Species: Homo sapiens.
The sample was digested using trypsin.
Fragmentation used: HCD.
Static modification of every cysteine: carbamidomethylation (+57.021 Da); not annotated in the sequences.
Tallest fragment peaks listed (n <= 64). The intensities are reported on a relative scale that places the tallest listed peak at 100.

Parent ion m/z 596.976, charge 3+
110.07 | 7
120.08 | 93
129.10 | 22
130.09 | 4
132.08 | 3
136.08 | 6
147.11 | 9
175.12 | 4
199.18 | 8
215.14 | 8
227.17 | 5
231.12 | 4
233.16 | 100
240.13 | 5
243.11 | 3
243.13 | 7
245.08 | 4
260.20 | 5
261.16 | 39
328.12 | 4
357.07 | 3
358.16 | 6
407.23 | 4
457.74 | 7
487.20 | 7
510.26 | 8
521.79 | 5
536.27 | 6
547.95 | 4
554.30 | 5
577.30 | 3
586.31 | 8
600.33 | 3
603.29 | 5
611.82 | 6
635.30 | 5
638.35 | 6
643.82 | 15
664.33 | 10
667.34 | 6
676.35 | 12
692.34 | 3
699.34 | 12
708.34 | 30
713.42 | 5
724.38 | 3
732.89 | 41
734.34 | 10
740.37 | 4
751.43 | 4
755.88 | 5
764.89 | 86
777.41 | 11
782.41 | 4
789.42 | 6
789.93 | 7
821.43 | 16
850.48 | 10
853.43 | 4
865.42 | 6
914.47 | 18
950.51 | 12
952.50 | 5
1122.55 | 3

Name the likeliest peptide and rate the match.
1. FLLEDEKHIQEM[Oxidation]LK, probability 99%

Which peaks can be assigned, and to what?
immonium H (110.07), immonium F (120.08), y1-H2O (129.10), y1-NH3 (130.09), y1 (147.11), int(LL-CO) (199.18), int(LE-CO) (215.14), int(LL) (227.17), a2 (233.16), int(LE) (243.13), int(ED) (245.08), y2 (260.20), b2 (261.16), int(LED) (358.16), y3 (407.23), y7²⁺ (457.74), int(LEDE) (487.20), y12³⁺ (510.26), y8²⁺ (521.79), y4 (536.27), y13³⁺ (547.95), y9-H2O²⁺ (577.30), y9²⁺ (586.31), y5-CH4SO (600.33), y10-CH4SO²⁺ (611.82), y10²⁺ (643.82), y5 (664.33), y11-CH4SO²⁺ (676.35), y11-H2O²⁺ (699.34), y11²⁺ (708.34), y6-CH4SO (713.42), y12-CH4SO²⁺ (732.89), y12-H2O²⁺ (755.88), y12²⁺ (764.89), y6 (777.41), y13-CH4SO²⁺ (789.42), y13-CH4SO²⁺ M+1 (789.93), y13²⁺ (821.43), y7-CH4SO (850.48), y7 (914.47)